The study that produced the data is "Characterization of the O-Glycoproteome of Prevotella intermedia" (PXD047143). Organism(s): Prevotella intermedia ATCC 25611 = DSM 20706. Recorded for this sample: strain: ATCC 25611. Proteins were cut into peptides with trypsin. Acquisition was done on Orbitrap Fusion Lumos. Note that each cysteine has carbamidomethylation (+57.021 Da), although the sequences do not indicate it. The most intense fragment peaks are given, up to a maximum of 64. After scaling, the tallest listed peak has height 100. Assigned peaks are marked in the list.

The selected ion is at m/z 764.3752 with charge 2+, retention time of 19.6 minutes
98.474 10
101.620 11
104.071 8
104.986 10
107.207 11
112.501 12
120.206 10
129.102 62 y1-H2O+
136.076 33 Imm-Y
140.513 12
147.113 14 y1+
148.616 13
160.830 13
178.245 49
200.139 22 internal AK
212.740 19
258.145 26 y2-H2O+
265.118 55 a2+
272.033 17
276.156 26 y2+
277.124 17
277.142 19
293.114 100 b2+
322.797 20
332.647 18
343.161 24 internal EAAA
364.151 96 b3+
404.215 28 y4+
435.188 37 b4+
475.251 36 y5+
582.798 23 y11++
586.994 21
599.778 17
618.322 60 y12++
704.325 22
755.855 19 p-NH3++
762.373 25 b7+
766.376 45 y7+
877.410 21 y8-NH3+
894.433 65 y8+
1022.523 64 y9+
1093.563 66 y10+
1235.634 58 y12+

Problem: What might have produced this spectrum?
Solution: YEAAAKQYQAGAEK (prob. 99%)